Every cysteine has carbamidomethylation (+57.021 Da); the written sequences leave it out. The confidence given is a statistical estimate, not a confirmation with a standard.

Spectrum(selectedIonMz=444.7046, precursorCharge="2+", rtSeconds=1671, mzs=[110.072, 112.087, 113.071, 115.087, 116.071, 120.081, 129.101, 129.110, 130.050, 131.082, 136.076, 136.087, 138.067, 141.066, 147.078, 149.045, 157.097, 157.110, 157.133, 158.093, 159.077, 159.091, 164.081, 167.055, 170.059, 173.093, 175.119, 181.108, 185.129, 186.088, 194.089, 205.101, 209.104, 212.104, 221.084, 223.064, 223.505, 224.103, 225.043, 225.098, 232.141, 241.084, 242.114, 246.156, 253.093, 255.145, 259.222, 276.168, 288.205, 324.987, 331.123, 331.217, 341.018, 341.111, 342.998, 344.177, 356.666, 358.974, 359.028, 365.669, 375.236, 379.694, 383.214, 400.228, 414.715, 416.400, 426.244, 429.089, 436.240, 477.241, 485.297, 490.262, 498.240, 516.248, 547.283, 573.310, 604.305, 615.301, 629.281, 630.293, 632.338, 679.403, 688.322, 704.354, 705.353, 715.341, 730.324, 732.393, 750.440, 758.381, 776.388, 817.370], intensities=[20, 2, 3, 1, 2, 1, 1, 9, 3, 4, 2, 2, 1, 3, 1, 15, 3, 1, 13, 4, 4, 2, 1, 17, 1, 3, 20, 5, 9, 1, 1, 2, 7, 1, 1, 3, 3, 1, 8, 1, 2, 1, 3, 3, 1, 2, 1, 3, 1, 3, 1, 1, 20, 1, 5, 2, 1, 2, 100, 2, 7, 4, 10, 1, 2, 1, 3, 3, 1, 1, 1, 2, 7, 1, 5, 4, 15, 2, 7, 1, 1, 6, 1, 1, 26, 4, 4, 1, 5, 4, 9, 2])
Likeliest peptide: ASTMDHAR 0.99
Chemical formula: C34H57N13O13S | Calculated monoisotopic mass: 887.3919 Da | Error: +3.0 ppm | Explained intensity: 20% | Bond coverage: 7 of 7 | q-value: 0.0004 | Organism: Homo sapiens | Specificity: one end was not made by the enzyme | Order not shown by the fragments: none
Marked peaks: 110.072 = imm. H | 112.087 = imm. R-NH3 | 131.082 = a2 | 141.066 = b2-H2O | 158.093 = y1-NH3 | 159.077 = b2 | 175.119 = y1 | 242.114 = b3-H2O | 246.156 = y2 | 356.666 = y6-H2O^2 | 365.669 = y6^2 | 383.214 = y3 | 498.240 = y4 | 629.281 = y5 | 730.324 = y6 | 817.370 = y7

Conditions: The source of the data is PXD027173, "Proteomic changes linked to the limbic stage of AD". Sampled organism(s): Homo sapiens. Conditions of this sample: material: brain tissue, entorhinal cortex; clinical group: Alzheimer's disease (Braak stage III-IV); extract: NAS-d3 chemical acetylation, unenriched peptides (global proteome and acetylome). Peptides were generated by digestion with trypsin. The measurements used Q Exactive HF as the mass spectrometer and HCD for fragmentation.